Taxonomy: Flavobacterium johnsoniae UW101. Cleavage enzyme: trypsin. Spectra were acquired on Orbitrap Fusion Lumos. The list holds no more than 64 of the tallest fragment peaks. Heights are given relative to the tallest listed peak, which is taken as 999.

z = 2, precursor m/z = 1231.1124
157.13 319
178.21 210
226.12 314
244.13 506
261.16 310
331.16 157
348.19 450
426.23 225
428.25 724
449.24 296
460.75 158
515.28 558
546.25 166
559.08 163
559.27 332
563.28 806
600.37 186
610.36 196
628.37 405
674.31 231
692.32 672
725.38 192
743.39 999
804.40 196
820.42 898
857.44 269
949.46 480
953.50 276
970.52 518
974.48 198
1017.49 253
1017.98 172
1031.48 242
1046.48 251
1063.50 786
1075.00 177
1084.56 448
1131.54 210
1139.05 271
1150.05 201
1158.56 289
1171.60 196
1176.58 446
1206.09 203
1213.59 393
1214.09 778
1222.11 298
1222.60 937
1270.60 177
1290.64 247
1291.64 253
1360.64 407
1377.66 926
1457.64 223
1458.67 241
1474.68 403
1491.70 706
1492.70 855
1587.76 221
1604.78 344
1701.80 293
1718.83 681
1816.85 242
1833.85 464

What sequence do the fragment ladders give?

Neutral precursor mass: 2460.210 Da, from m/z 1231.1124 at charge 2+.

We read the y series from the C-terminus, starting from water plus a proton (19.018):
y2 261.16: +242.14 = a gap (could be E + L/I, or K + N, in either order)
y3 348.19: +87.03 = S
y4 449.24: +101.05 = T
y5 563.28: +114.04 = N
y6 692.32: +129.04 = E
y7 820.42: +128.10 = K
y8 949.46: +129.04 = E
y9 1063.50: +114.04 = N
y10 1176.58: +113.08 = L/I
y11 1290.64: +114.06 = N
y12 1377.66: +87.02 = S
y13 1491.70: +114.04 = N
y14 1604.78: +113.08 = L/I
y15 1718.83: +114.05 = N
y16 1833.85: +115.02 = D
From the final y ion to the whole peptide (MH+): 627.37 = an open gap

b ladder, starting at 1.007 for a proton, read from the N-terminus:
b(n) 428.25: +427.24 = an open gap
b(n) 515.28: +87.03 = S
b(n) 628.37: +113.09 = L/I
b(n) 743.39: +115.02 = D
b(n) 857.44: +114.05 = N
b(n) 970.52: +113.08 = L/I
b(n) 1084.56: +114.04 = N
b(n) 1171.60: +87.04 = S

Sequence with mass gaps: <gap 427.24>SLDNLNSNLNEKENTS<gap 242.14>. L = Leu or Ile.

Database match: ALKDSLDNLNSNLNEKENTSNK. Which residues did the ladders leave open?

The gap of 427.24 is ALKD, calculated 427.243.
The gap of 242.14 is NK, calculated 242.138.
Calculated mass 2460.209 Da; observed 2460.210 Da.

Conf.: near certain, 99%
Peak assignments: y2 = 261.16; y3 = 348.19; y4 = 449.24; y5 = 563.28; y6 = 692.32; y7 = 820.42; y8 = 949.46; y9 = 1063.50; y10 = 1176.58; y11 = 1290.64; y12 = 1377.66; y13 = 1491.70; y14 = 1604.78; y15 = 1718.83; y16 = 1833.85; y18 2+ = 1017.49; y19 2+ = 1075.00; y20 2+ = 1139.05; b4 = 428.25; b5 = 515.28; b6 = 628.37; b7 = 743.39; b8 = 857.44; b9 = 970.52; b10 = 1084.56; b11 = 1171.60; y2-NH3 = 244.13; y3-NH3 = 331.16; y5-NH3 = 546.25; y6-H2O = 674.31; y9-NH3 = 1046.48; y12-NH3 = 1360.64; y13-NH3 = 1474.68; y14-NH3 = 1587.76; y15-NH3 = 1701.80; b6-H2O = 610.36; b7-H2O = 725.38; b9-NH3 = 953.50; a2 = 157.13; a6 = 600.37; parent-H2O 2+ = 1222.11; parent-NH3 2+ = 1222.60; y11 isotope = 1291.64; y13 isotope = 1492.70